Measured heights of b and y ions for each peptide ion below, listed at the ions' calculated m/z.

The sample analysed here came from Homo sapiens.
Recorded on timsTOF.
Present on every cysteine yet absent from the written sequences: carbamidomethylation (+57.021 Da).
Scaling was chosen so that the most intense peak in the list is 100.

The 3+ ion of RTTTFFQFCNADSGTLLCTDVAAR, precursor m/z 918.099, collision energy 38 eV
304.16	100	b5²⁺
460.25	36	b4
588.81	86	y11²⁺
595.28	57	b9²⁺
607.32	95	b5
632.34	57	y6
745.33	45	b12²⁺
792.37	51	y7
862.39	79	y16²⁺
867.88	64	b15²⁺
882.45	53	b7
905.45	17	y8
924.42	42	b16²⁺
1018.53	36	y9
1060.98	56	b18²⁺
1119.58	42	y10
1263.64	27	y12
1378.66	25	y13

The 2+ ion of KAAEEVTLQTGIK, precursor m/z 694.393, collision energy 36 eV
260.20	65	y2
317.22	68	y3
400.22	69	b4
418.27	71	y4
529.26	100	b5
659.41	46	y6
729.38	83	b7
760.46	86	y7
842.46	75	b8
859.52	65	y8
988.57	75	y9
1117.61	32	y10
1128.59	43	b11
1188.65	61	y11

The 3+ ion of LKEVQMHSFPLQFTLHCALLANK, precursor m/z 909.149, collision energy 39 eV
332.19	79	y3
371.23	77	b3
520.29	100	y9²⁺
644.35	20	y11²⁺
789.43	51	y7
813.45	68	y14²⁺
866.46	79	b7
926.49	48	y8
969.01	73	b16²⁺
1039.57	51	y9
1064.55	40	y18²⁺
1100.56	42	b9
1197.63	59	b20²⁺

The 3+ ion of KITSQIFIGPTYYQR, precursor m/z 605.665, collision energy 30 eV
414.21	66	y6²⁺
442.72	89	y7²⁺
466.24	51	y3
558.32	43	b5
629.30	93	y4
671.41	53	b6
730.35	59	y5
818.48	100	b7
827.40	94	y6
884.43	83	y7
931.56	62	b8
997.51	58	y8

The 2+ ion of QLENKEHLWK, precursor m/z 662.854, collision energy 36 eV
333.19	100	y2
371.19	53	b3
583.34	41	y4
712.38	36	y5
840.47	40	y6
954.52	39	y7
992.52	6	b8
1083.56	33	y8

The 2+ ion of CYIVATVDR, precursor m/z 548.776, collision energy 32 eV
324.10	16	b2
389.21	11	y3
437.19	34	b3
490.26	38	y4
536.25	10	b4
561.30	53	y5
660.37	80	y6
773.45	100	y7
936.51	5	y8

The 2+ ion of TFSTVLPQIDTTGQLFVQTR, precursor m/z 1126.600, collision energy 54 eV
404.23	100	y3
437.20	76	b4
503.29	55	y4
536.27	81	b5
649.36	91	b6
650.36	9	y5
763.45	11	y6
948.53	76	y8
1049.57	44	y9
1150.62	46	y10
1265.65	33	y11